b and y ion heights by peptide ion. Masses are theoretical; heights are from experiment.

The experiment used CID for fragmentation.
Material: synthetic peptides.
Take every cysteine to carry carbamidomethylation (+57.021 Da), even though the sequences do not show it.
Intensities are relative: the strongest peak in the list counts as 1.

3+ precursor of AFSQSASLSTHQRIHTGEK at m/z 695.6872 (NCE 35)
219.1128;0.028 "b_2"
276.1554;0.011 "y_2"
286.1454;0.003 "y_5^2"
306.1448;0.024 "b_3"
333.1768;0.015 "y_3"
434.2034;0.030 "b_4"
434.2245;0.030 "y_4"
484.7672;0.043 "y_8^2"
521.2354;0.032 "b_5"
553.2967;0.033 "y_9^2"
559.2673;0.017 "b_11^2"
571.2834;0.022 "y_5"
592.2725;0.042 "b_6"
603.8206;0.050 "y_10^2"
623.2966;0.399 "b_12^2"
647.3365;0.102 "y_11^2"
679.3046;0.063 "b_7"
684.3675;0.139 "y_6"
701.3471;0.005 "b_13^2"
703.8786;0.043 "y_12^2"
747.3946;0.234 "y_13^2"
782.9131;0.267 "y_14^2"
792.3887;0.008 "b_8"
826.4186;0.574 "b_15^2"
826.4291;0.574 "y_15^2"
840.4686;0.023 "y_7"
876.9424;0.015 "b_16^2"
890.4584;0.258 "y_16^2"
905.4532;0.022 "b_17^2"
933.9745;1.000 "y_17^2"
968.5272;0.011 "y_8"
969.9745;0.057 "b_18^2"
980.4683;0.011 "b_10"
1007.5087;0.010 "y_18^2"
1105.5861;0.008 "y_9"
1206.6338;0.001 "y_10"
1245.5858;0.001 "b_12"
1293.6658;0.005 "y_11"

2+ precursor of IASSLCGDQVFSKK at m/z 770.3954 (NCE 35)
272.1605;0.017 "b_3"
275.2078;0.023 "y_2"
359.1925;0.034 "b_4"
362.2398;0.101 "y_3"
426.2347;0.025 "y_7^2"
472.2766;0.051 "b_5"
509.3082;0.195 "y_4"
534.7607;0.098 "y_9^2"
591.3028;0.120 "y_10^2"
608.3766;0.097 "y_5"
632.3073;0.042 "b_6"
634.8188;0.200 "y_11^2"
678.3348;1.000 "y_12^2"
689.3287;0.027 "b_7"
697.3427;0.030 "b_13^2"
713.8534;0.387 "y_13^2"
736.4352;0.385 "y_6"
804.3557;0.141 "b_8"
851.4622;0.072 "y_7"
908.4836;0.466 "y_8"
932.4142;0.036 "b_9"
1031.4827;0.070 "b_10"
1068.5143;0.745 "y_9"
1178.5510;0.059 "b_11"
1181.5983;0.137 "y_10"
1265.5830;0.026 "b_12"
1268.6304;0.074 "y_11"
1355.6624;0.096 "y_12"
1393.6780;0.041 "b_13"
1426.6995;0.008 "y_13"

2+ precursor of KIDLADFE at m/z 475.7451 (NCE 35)
148.0604;0.215 "y_1"
242.1863;0.059 "b_2"
271.1708;0.002 "b_5^2"
295.1288;0.478 "y_2"
357.2133;0.112 "b_3"
402.2185;0.081 "b_7^2"
410.1558;0.309 "y_3"
470.2973;0.008 "b_4"
481.1929;0.068 "y_4"
541.3344;0.633 "b_5"
594.2770;0.087 "y_5"
656.3614;0.728 "b_6"
709.3039;0.087 "y_6"
803.4298;1.000 "b_7"
822.3880;0.005 "y_7"

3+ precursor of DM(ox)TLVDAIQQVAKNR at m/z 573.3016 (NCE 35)
175.1190;0.004 "y_1"
209.1321;0.001 "y_3^2"
244.6506;0.002 "y_4^2"
263.0696;0.127 "b_2"
289.1619;0.010 "y_2"
294.1848;0.002 "y_5^2"
358.2141;0.006 "y_6^2"
364.1173;0.047 "b_3"
417.2568;0.025 "y_3"
422.2434;0.025 "y_7^2"
477.2014;0.040 "b_4"
478.7854;0.035 "y_8^2"
488.2939;0.033 "y_4"
514.3040;0.090 "y_9^2"
571.8174;0.007 "y_10^2"
576.2698;0.001 "b_5"
587.3624;0.015 "y_5"
621.3517;0.380 "y_11^2"
677.8937;0.413 "y_12^2"
691.2967;0.007 "b_6"
715.3714;0.018 "b_13^2"
715.4210;0.018 "y_6"
728.4175;1.000 "y_13^2"
762.3339;0.005 "b_7"
772.3929;0.005 "b_14^2"
801.9352;0.005 "y_14^2"
843.4796;0.013 "y_7"
875.4179;0.003 "b_8"
956.5636;0.001 "y_8"
1003.4765;0.001 "b_9"
1131.5350;0.001 "b_10"
1142.6277;0.001 "y_10"
1241.6960;0.001 "y_11"

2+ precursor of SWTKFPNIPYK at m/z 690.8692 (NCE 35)
274.1186;0.110 "b_2"
310.1761;0.051 "y_2"
366.2080;0.001 "y_6^2"
374.1949;0.010 "b_6^2"
375.1663;0.089 "b_3"
407.2289;0.537 "y_3"
431.2163;0.004 "b_7^2"
487.7584;0.009 "b_8^2"
503.2613;0.125 "b_4"
503.7896;0.125 "y_8^2"
520.3130;0.043 "y_4"
536.2847;0.015 "b_9^2"
554.3135;0.393 "y_9^2"
617.8164;0.059 "b_10^2"
634.3559;0.043 "y_5"
647.3531;0.077 "y_10^2"
650.3297;0.359 "b_5"
731.4086;0.927 "y_6"
747.3824;0.014 "b_6"
861.4254;0.047 "b_7"
878.4771;1.000 "y_7"
974.5094;0.408 "b_8"
1006.5720;0.253 "y_8"
1071.5621;0.019 "b_9"
1107.6198;0.285 "y_9"
1234.6255;0.054 "b_10"
1293.6990;0.001 "y_10"

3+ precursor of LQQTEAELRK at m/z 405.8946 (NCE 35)
147.1128;0.008 "y_1"
152.1106;0.002 "y_2^2"
242.1499;0.259 "b_2"
273.1739;0.008 "y_4^2"
303.2139;0.010 "y_2"
308.6925;0.162 "y_5^2"
370.2085;0.014 "b_3"
373.2138;0.014 "y_6^2"
416.2980;0.036 "y_3"
423.7376;0.077 "y_7^2"
471.2562;0.018 "b_4"
487.7669;1.000 "y_8^2"
535.2855;0.021 "b_9^2"
545.3406;0.034 "y_4"
551.7962;0.493 "y_9^2"
600.2988;0.025 "b_5"
616.3777;0.037 "y_5"
671.3359;0.007 "b_6"
745.4203;0.005 "y_6"
800.3785;0.005 "b_7"
846.4680;0.005 "y_7"
974.5266;0.001 "y_8"

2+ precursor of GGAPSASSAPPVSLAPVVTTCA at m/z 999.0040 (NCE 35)
351.1333;0.016 "y_3"
370.1721;0.008 "b_5"
441.2092;0.046 "b_6"
452.1810;0.046 "y_4"
528.2413;0.014 "b_7"
551.2494;0.056 "y_5"
615.2733;0.019 "b_8"
650.3178;0.075 "y_6"
686.3104;0.463 "b_9"
747.3705;0.402 "y_7"
783.3632;0.028 "b_10"
818.4077;0.199 "y_8"
880.4159;0.012 "b_11"
931.4918;0.063 "y_9"
979.4843;0.142 "b_12"
1018.5237;0.137 "y_10"
1066.5164;0.034 "b_13"
1117.5922;0.002 "y_11"
1179.6005;0.166 "b_14"
1214.6449;0.024 "y_12"
1250.6376;0.410 "b_15"
1311.6978;1.000 "y_13"
1347.6903;0.005 "b_16"
1382.7349;0.028 "y_14"
1446.7587;0.083 "b_17"
1469.7668;0.029 "y_15"
1545.8271;0.114 "b_18"
1556.7988;0.056 "y_16"
1627.8359;0.014 "y_17"
1646.8748;0.032 "b_19"
1714.8680;0.002 "y_18"
1747.9225;0.026 "b_20"
1939.9794;0.001 "y_21"

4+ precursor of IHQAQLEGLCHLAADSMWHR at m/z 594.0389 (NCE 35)
175.1190;0.029 "y_1"
190.1080;0.008 "b_3^2"
210.4374;0.001 "y_4^3"
249.6322;0.047 "y_3^2"
251.1503;0.352 "b_2"
289.6559;0.042 "b_5^2"
301.4694;0.007 "y_7^3"
312.1779;0.126 "y_2"
315.1525;0.043 "y_4^2"
325.1485;0.011 "y_8^3"
346.1979;0.040 "b_6^2"
358.6685;0.334 "y_5^2"
379.2088;0.136 "b_3"
408.5294;0.051 "y_10^3"
410.7192;0.065 "b_7^2"
416.1819;0.037 "y_6^2"
439.2299;0.047 "b_8^2"
450.2459;0.060 "b_4"
451.7005;0.050 "y_7^2"
461.8730;0.071 "y_11^3"
467.5750;0.031 "b_12^3"
487.2191;0.061 "y_8^2"
491.2540;0.025 "b_13^3"
495.7720;0.037 "b_9^2"
498.2572;0.521 "y_3"
499.5677;0.170 "y_12^3"
518.5748;0.385 "y_13^3"
543.7611;0.079 "y_9^2"
553.2753;0.046 "b_15^3"
561.5891;0.239 "y_14^3"
578.3045;0.261 "b_5"
582.2860;0.209 "b_16^3"
612.2905;0.117 "y_10^2"
629.2977;0.091 "y_4"
641.9699;0.016 "y_16^3"
644.3168;0.039 "b_11^2"
665.6490;0.233 "y_17^3"
687.9926;0.011 "b_18^3"
691.3886;0.135 "b_6"
692.3059;0.358 "y_11^2"
700.8588;0.083 "b_12^2"
708.3351;0.508 "y_18^3"
716.3297;0.094 "y_5"
733.6790;0.066 "b_19^3"
736.3774;0.110 "b_13^2"
748.8479;0.089 "y_12^2"
754.0215;0.053 "y_19^3"
771.8959;0.074 "b_14^2"
777.3586;1.000 "y_13^2"
820.4312;0.146 "b_7"
829.4094;0.538 "b_15^2"
831.3566;0.046 "y_6"
841.8799;0.473 "y_14^2"
872.9254;0.155 "b_16^2"
877.4526;0.074 "b_8"
898.4220;0.333 "y_15^2"
902.3937;0.040 "y_7"
938.4456;0.096 "b_17^2"
962.4512;0.069 "y_16^2"
973.4308;0.061 "y_8"
990.5367;0.017 "b_9"
997.9698;0.025 "y_17^2"
1031.4854;0.016 "b_18^2"
1086.5149;0.016 "y_9"
1150.5674;0.010 "b_10"
1223.5739;0.007 "y_10"

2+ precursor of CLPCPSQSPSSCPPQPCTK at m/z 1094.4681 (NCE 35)
371.1747;0.002 "b_3"
408.1911;0.003 "y_3"
505.2439;0.090 "y_4"
531.2054;0.016 "b_4"
581.2550;0.001 "y_10^2"
628.2582;0.002 "b_5"
629.7814;0.001 "y_11^2"
633.3025;0.001 "y_5"
673.2974;0.001 "y_12^2"
715.2902;0.005 "b_6"
730.3552;0.011 "y_6"
737.3267;0.001 "y_13^2"
780.8427;0.001 "y_14^2"
827.4080;0.198 "y_7"
829.3691;0.059 "y_15^2"
843.3488;0.024 "b_7"
909.3844;0.005 "y_16^2"
930.3808;0.037 "b_8"
957.9108;1.000 "y_17^2"
987.4387;0.028 "y_8"
1014.4528;0.008 "y_18^2"
1027.4336;0.002 "b_9"
1074.4707;0.010 "y_9"
1114.4656;0.004 "b_10"
1161.5027;0.006 "y_10"
1201.4977;0.013 "b_11"
1258.5554;0.111 "y_11"
1345.5875;0.088 "y_12"
1361.5283;0.098 "b_12"
1458.5811;0.006 "b_13"
1473.6461;0.013 "y_13"
1555.6338;0.001 "b_14"
1560.6781;0.006 "y_14"
1657.7308;0.106 "y_15"
1683.6924;0.083 "b_15"
1780.7451;0.001 "b_16"
1817.7615;0.005 "y_16"
1914.8143;0.015 "y_17"
1940.7758;0.002 "b_17"

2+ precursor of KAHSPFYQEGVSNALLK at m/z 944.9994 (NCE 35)
337.1983;0.069 "b_3"
373.2809;0.049 "y_3"
401.2451;0.003 "y_8^2"
424.2303;0.127 "b_4"
444.3181;0.046 "y_4"
480.2403;0.009 "b_8^2"
521.2831;0.010 "b_5"
544.7616;0.008 "b_9^2"
558.3610;0.039 "y_5"
573.2723;0.011 "b_10^2"
611.3273;0.011 "y_11^2"
622.8066;0.023 "b_11^2"
645.3930;0.174 "y_6"
666.3226;0.023 "b_12^2"
668.3515;0.060 "b_6"
723.3441;0.039 "b_13^2"
733.3879;0.075 "y_13^2"
744.4614;0.051 "y_7"
758.8626;0.240 "b_14^2"
776.9039;0.062 "y_14^2"
801.4828;0.296 "y_8"
815.4046;0.513 "b_15^2"
831.4148;0.121 "b_7"
845.4334;0.419 "y_15^2"
871.9467;0.783 "b_16^2"
880.9520;0.386 "y_16^2"
930.5255;0.147 "y_9"
959.4734;0.072 "b_8"
1058.5841;0.104 "y_10"
1088.5160;0.164 "b_9"
1145.5375;0.042 "b_10"
1221.6473;0.123 "y_11"
1244.6058;0.209 "b_11"
1331.6378;0.048 "b_12"
1368.7158;0.048 "y_12"
1445.6808;0.047 "b_13"
1465.7686;1.000 "y_13"
1516.7179;0.075 "b_14"
1552.8005;0.356 "y_14"
1629.8020;0.096 "b_15"
1689.8595;0.022 "y_15"
1742.8860;0.028 "b_16"
1760.8966;0.015 "y_16"

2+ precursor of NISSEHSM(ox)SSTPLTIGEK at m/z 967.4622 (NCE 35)
276.1554;0.004 "y_2"
315.1663;0.025 "b_3"
333.1768;0.319 "y_3"
402.1983;0.006 "b_4"
446.2609;0.208 "y_4"
473.2662;0.006 "y_9^2"
495.2033;0.022 "b_9^2"
531.2409;0.057 "b_5"
547.3086;0.299 "y_5"
589.2432;0.024 "b_11^2"
590.2999;0.013 "y_11^2"
633.8159;0.028 "y_12^2"
660.3926;0.053 "y_6"
668.2998;0.271 "b_6"
694.3115;0.038 "b_13^2"
702.3454;0.272 "y_13^2"
744.8354;0.064 "b_14^2"
755.3318;0.210 "b_7"
757.4454;1.000 "y_7"
766.8667;0.059 "y_14^2"
801.3774;0.039 "b_15^2"
810.3827;0.209 "y_15^2"
829.8881;0.096 "b_16^2"
853.8987;0.415 "y_16^2"
858.4931;0.252 "y_8"
894.4094;0.047 "b_17^2"
902.3672;0.183 "b_8"
910.4407;0.060 "y_17^2"
945.5251;0.436 "y_9"
989.3993;0.106 "b_9"
1032.5571;0.408 "y_10"
1076.4313;0.095 "b_10"
1177.4790;0.388 "b_11"
1179.5925;0.274 "y_11"
1266.6246;0.492 "y_12"
1274.5317;0.006 "b_12"
1387.6158;0.185 "b_13"
1403.6835;0.316 "y_13"
1488.6635;0.120 "b_14"
1532.7261;0.050 "y_14"
1601.7476;0.305 "b_15"
1619.7582;0.018 "y_15"
1658.7690;0.039 "b_16"
1706.7902;0.026 "y_16"
1787.8116;0.049 "b_17"
1819.8743;0.002 "y_17"

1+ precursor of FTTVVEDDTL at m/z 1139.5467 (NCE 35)
449.2395;0.033 "b_4"
463.2035;0.001 "y_4"
548.3079;0.140 "b_5"
592.2460;0.084 "y_5"
677.3505;0.113 "b_6"
691.3145;0.216 "y_6"
790.3829;0.064 "y_7"
792.3774;0.218 "b_7"
891.4305;0.158 "y_8"
907.4044;0.449 "b_8"
992.4783;0.015 "y_9"
1008.4520;1.000 "b_9"